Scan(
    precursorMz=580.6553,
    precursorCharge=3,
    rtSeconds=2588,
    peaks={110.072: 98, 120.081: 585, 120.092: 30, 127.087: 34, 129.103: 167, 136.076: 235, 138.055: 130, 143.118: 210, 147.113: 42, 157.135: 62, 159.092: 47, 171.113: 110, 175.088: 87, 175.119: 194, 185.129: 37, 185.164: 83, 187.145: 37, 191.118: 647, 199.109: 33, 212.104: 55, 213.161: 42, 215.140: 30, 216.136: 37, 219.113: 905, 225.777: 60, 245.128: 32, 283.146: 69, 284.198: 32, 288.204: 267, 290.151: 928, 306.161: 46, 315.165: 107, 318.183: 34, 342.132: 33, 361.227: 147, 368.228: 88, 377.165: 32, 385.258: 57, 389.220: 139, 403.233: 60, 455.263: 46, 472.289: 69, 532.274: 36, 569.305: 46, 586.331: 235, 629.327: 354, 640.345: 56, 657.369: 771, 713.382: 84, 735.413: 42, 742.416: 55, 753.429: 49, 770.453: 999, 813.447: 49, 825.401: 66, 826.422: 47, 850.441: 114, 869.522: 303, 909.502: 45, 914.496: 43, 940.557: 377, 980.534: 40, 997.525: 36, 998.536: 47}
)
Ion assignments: y1+ at 175.119, y2+ at 288.204, y3+ at 403.233, y4+ at 532.274, y5+ at 629.327, y5++ at 315.165, y6+ at 742.416, y7+ at 813.447, y8+ at 914.496, b2+ at 216.136, b7+ at 713.382, y5-H2O++ at 306.161, b2-NH3+ at 199.109, b9-H2O+ at 909.502, b9-H2O++ at 455.263, b10-H2O+ at 980.534
Putative peptide: SKPTVEALTAIPEDIR
Certainty: 99%
Mods: none
Calculated mass: 1738.9465 Da
Precursor mass error: -1.4 ppm
Share of listed intensity explained: 15%
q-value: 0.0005
Neutral mass: 1738.944 Da
Order not fixed by the main ion series: S1-K2, P3-A7
Probably co-isolated: AFAVLANSPLR, 2+, precursor 579.83. Ions: b2+ at 219.113, b3+ at 290.151, y3+ at 385.258, b4+ at 389.220, y4+ at 472.289, y5+ at 586.331, y6+ at 657.369, y7+ at 770.453, y8+ at 869.522, y9+ at 940.557

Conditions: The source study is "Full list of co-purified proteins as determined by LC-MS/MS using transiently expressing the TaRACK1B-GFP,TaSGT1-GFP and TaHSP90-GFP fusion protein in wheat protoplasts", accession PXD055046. The specimen is from Triticum aestivum. Sample details: material: protoplasts; genotype: transient expression of TaSGT1-GFP; treatment: bait TaSGT1-GFP; time: 16 h after transfection; extract: immunoprecipitation eluate. The digesting enzyme was trypsin. Fragmentation mode: HCD.